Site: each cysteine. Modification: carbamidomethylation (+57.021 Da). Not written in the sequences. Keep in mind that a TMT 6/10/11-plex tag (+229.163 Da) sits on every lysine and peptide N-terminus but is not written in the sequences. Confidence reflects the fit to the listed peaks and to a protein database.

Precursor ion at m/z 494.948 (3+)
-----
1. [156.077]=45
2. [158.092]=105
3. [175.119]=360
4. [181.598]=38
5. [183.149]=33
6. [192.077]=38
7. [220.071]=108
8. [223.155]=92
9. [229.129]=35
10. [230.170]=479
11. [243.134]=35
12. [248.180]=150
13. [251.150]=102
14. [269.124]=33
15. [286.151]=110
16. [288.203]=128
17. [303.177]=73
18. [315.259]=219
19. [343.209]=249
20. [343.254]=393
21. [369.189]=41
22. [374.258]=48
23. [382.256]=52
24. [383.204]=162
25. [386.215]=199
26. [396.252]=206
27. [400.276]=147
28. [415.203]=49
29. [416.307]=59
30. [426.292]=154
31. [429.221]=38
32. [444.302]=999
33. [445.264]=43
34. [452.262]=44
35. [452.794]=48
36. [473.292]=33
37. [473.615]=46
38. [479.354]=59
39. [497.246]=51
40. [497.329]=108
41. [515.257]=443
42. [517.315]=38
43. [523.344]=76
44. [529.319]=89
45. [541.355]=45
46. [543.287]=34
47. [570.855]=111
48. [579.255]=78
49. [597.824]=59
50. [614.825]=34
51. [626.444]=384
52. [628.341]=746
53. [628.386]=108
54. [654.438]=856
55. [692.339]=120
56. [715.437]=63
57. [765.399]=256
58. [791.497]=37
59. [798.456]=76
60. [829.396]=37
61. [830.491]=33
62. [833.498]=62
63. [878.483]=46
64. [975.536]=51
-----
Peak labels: 158.092 = y1-NH3, 175.119 = y1, 223.155 = int. LH-CO, 230.170 = cleaved tag, 243.134 = int. LE, 251.150 = int. LH, 286.151 = y2-NH3, 303.177 = y2, 315.259 = a1, 343.254 = b1, 383.204 = y6-CH4SO 2+, 386.215 = y3-CH4SO, 396.252 = b5 2+, 415.203 = y6 2+, 416.307 = a2, 426.292 = b2-H2O, 444.302 = b2, 452.794 = b6 2+, 473.615 = parent-CH4SO 3+, 515.257 = y4-CH4SO, 517.315 = b7 2+, 523.344 = b3-H2O, 541.355 = b3, 579.255 = y4, 626.444 = a4, 628.341 = y5-CH4SO, 654.438 = b4, 692.339 = y5, 765.399 = y6-CH4SO, 791.497 = b5, 829.396 = y6, 878.483 = y7-CH4SO, 975.536 = y8-CH4SO
Best match: LTPLHLEM[Oxidation]QR (99%)
Mods: oxidation on M8 | Share of listed intensity explained: 76% | Measured neutral mass: 1481.822 Da

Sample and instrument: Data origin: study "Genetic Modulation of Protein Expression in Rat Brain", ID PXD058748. Sample source (organism): Rattus norvegicus. Recorded for this sample: material: whole brain. Enzyme: trypsin. MS/MS on Orbitrap Fusion, fragmentation by HCD.